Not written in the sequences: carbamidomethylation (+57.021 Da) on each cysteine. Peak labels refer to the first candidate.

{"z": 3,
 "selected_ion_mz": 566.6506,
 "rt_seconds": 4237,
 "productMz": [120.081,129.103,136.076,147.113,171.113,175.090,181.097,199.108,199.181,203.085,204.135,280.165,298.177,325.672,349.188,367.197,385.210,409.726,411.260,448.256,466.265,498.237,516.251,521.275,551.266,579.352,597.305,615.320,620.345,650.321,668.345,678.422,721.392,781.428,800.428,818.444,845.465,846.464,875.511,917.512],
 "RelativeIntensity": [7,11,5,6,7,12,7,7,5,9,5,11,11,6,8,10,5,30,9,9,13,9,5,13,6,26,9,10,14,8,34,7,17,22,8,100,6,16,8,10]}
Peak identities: 147.113 y1 +K, 204.135 y2 +G, 521.275 y5 +SMV, 620.345 y6 +V, 721.392 y7 +T, 818.444 y8 +P, 409.726 y8++, 917.512 y9 +V, 203.085 b2 +MA, 668.345 b7, 781.428 b8 +L, 129.103 y1-H2O, 800.428 y8-H2O, 551.266 b6-H2O, 175.090 a2, 171.113 internal PT-CO, 181.097 internal PT-H2O, 199.108 internal PT, 280.165 internal PTV-H2O, 298.177 internal PTV, 367.197 internal PAPT, 385.210 internal PTVS, 411.260 internal PTVL, 466.265 internal PAPTV, 516.251 internal PTVSM, 579.352 internal PAPTVL, 615.320 internal PTVSMV
Interpretation: MAPAPTVLVPTVSMVGK
How sure: high
Lower-ranked matches: nothing close
PTMs: none | Monoisotopic mass: 1696.9256 Da | Intensity explained: 80% | Protein: RNA-binding protein 25 (RBM25, P49756) | Species: Homo sapiens | Observed mass: 1696.930 Da | Order not shown by the fragments: M1-A2, P3-V7, S13-V15

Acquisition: This one is from Homo sapiens. Sample conditions: strain: U2OS; treatment: untreated; time: 0 h; extract: His10-SUMO-2 conjugate purification (denaturing). Dissociation method: HCD.